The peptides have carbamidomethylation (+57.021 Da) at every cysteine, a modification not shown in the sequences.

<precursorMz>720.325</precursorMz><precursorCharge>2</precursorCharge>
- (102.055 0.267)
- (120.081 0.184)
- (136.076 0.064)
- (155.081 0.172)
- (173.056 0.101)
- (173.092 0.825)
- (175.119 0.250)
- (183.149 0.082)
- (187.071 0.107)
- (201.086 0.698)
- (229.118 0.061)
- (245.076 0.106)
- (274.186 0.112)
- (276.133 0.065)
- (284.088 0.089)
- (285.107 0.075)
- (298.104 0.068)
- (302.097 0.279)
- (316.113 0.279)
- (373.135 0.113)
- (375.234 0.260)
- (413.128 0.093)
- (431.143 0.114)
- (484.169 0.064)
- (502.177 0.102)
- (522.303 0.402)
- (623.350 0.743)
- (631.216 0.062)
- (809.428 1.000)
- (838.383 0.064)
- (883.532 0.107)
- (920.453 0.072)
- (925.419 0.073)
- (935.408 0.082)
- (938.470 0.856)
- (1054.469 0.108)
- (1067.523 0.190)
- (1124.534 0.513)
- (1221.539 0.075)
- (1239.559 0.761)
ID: AEDGEEWTFTVR - secure, 99%
Modifications: none
Molecular formula: C63H90N16O23
Intensity explained: 87%
Backbone bonds with an ion: 10 of 11
Measured neutral mass: 1438.635 Da
Peak assignments:
imm. E	102.055
imm. F	120.081
internal-DG	173.056
a2	173.092
y1	175.119
internal-GE	187.071
b2	201.086
internal-ED	245.076
y2	274.186
internal-EDG-H2O	284.088
b3-H2O	298.104
internal-EDG	302.097
b3	316.113
b4	373.135
y3	375.234
internal-EDGE	431.143
b5-H2O	484.169
b5	502.177
y4	522.303
y5	623.350
b6	631.216
y6	809.428
y7-H2O	920.453
y7	938.470
y9	1124.534
y10-H2O	1221.539
y10	1239.559

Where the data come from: The sample was sourced from Marchantia polymorpha. Conditions of this sample: run type: fraction series; material: thallus with rhizoids; pooled conditions: Tak-1, Tak-2, Mpfer-1, Mpmri-1; extract: strong cation exchange fractionation; fraction: SCX fraction 5. The sample was digested using trypsin. Instrument: Q Exactive Plus (fragmentation by HCD).